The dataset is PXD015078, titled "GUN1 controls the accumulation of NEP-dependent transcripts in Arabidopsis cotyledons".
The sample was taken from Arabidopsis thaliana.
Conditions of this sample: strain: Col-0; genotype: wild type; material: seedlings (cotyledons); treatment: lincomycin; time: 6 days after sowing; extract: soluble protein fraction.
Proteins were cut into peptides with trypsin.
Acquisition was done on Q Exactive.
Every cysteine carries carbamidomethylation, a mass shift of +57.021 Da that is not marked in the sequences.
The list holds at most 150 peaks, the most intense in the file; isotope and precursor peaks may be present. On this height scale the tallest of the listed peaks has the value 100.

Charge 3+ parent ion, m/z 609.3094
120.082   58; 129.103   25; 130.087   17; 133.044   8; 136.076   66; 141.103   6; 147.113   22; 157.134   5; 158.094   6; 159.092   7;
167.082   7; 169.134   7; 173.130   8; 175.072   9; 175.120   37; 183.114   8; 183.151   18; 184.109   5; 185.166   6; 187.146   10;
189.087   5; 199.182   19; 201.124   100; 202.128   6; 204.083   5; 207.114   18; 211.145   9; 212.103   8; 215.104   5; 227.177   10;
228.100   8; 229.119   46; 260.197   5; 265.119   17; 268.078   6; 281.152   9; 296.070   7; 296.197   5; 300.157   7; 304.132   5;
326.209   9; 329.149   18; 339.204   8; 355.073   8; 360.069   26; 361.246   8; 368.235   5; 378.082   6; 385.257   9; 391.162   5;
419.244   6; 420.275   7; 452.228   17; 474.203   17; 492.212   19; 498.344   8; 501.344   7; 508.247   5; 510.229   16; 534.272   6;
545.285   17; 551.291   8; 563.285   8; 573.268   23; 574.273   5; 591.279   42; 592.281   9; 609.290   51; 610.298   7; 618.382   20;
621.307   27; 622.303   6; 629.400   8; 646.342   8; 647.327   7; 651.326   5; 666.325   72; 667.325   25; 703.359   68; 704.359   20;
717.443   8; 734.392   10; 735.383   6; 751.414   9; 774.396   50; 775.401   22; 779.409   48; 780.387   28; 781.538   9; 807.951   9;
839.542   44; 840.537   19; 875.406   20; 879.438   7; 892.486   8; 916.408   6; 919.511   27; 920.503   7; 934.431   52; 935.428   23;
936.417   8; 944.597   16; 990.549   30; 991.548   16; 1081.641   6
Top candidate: HNTVVDILCAGTCPLR
Certainty: 99%
Mods: only the fixed ones
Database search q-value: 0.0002
Measured neutral mass: 1824.906 Da
Order not shown by the fragments: H1-V4, P14-L15
Assigned peaks: C(cam) immonium at 133.044; y1-NH3+ at 158.094; y1+ at 175.120; y3-NH3+ at 368.235; y3+ at 385.257; b4+ at 452.228; b5-NH3+ at 534.272; y4+ at 545.285; b5+ at 551.291; y5+ at 646.342; b6+ at 666.325; b6+ M+1 at 667.325; y6+ at 703.359; y6+ M+1 at 704.359; a7+ at 751.414; y7+ at 774.396; y7+ M+1 at 775.401; b7+ at 779.409; b8+ at 892.486; y8-H2O+ at 916.408; y8+ at 934.431; y8+ M+1 at 935.428